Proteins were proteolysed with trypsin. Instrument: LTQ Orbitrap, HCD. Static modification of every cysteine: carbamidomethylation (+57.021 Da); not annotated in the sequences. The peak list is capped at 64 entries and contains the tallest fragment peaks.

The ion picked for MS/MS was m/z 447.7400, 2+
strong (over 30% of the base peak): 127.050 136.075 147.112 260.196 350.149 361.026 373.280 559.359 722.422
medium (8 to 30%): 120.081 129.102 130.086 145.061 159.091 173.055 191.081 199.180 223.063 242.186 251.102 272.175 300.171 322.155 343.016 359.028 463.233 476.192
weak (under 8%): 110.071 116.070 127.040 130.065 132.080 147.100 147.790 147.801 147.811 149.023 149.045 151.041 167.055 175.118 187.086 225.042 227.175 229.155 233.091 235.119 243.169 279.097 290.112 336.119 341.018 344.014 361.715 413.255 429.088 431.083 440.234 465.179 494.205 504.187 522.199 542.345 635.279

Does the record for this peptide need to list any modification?
No, none to report.

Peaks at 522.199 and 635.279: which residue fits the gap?
The step is 113.080; leucine or isoleucine (L/I) has residue mass 113.084 and matches it.

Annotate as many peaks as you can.
129.102 y1-H2O; 130.086 y1-NH3; 136.075 immonium Y; 145.061 a2; 147.112 y1; 159.091 immonium W; 173.055 b2; 199.180 internal-IL-CO; 227.175 internal-IL; 242.186 y2-H2O; 243.169 y2-NH3; 251.102 internal-DY-CO; 260.196 y2; 272.175 internal-WI-CO; 279.097 internal-DY; 300.171 internal-WI; 322.155 internal-YW-CO; 336.119 b3; 350.149 internal-YW; 361.715 y5++; 373.280 y3; 413.255 internal-WIL; 463.233 internal-YWI; 465.179 internal-DYW; 494.205 a4; 504.187 b4-H2O; 522.199 b4; 559.359 y4; 635.279 b5; 722.422 y5

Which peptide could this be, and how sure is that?
GDYWILK
Certainty: almost certain
Other candidates: n/a

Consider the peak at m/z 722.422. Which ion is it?
The signal at m/z 722.422 is annotated y5: the last 5 residues (YWILK), charge 1+.

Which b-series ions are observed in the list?
b2, b3, b4 and b5.